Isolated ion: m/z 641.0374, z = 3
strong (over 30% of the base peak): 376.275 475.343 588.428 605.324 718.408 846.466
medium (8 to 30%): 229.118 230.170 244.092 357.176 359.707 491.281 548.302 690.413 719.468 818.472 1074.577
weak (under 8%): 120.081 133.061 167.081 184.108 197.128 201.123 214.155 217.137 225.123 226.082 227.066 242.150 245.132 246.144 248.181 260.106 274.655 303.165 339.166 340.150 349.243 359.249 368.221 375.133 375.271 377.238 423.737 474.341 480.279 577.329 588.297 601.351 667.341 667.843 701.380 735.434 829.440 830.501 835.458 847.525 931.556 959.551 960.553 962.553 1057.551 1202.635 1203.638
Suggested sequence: (tmt)-FNGGLQLDQMLVK(tmt)
Reliability: very strong
Chemical formula: C81[13C]8H147N19[15N]2O23S | Observed mass: 1920.090 Da
What each peak is: 376.275 -> y1, 475.343 -> y2, 588.428 -> y3, 719.468 -> y4, 847.525 -> y5, 962.553 -> y6, 377.238 -> b1, 491.281 -> b2, 548.302 -> b3, 605.324 -> b4, 718.408 -> b5, 846.466 -> b6, 959.551 -> b7, 1074.577 -> b8, 1202.635 -> b9, 359.249 -> y1-NH3, 830.501 -> y5-NH3, 588.297 -> b4-NH3, 701.380 -> b5-NH3, 829.440 -> b6-NH3, 1057.551 -> b8-NH3, 349.243 -> a1, 577.329 -> a4, 690.413 -> a5, 818.472 -> a6, 931.556 -> a7, 201.123 -> int(LD-CO), 214.155 -> int(LQ-CO), 217.137 -> int(ML-CO), 229.118 -> int(LD), 242.150 -> int(LQ), 244.092 -> int(DQ), 245.132 -> int(ML), 260.106 -> int(QM), 357.176 -> int(QLD), 375.133 -> int(DQM), 120.081 -> imm F, 230.170 -> tag ion, 960.553 -> b7 M+1, 1203.638 -> b9 M+1

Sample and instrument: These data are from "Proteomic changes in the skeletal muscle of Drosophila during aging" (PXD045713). Sample from Drosophila melanogaster. Thoraces (50 per sample) homogenised in 8 M urea, LysC/trypsin digestion, TMT 10-plex labelling, pooled, basic pH reverse-phase fractionation, acidic pH C18 nanoLC-MS/MS on Orbitrap Fusion, data-dependent HCD. Experimental condition: run type: fraction series; strain: w1118; material: thorax (skeletal muscle), male; mixed conditions: age 1 week and 8 weeks; fraction: 8. Proteins were cut into peptides with trypsin. Instrument: Orbitrap Fusion, HCD.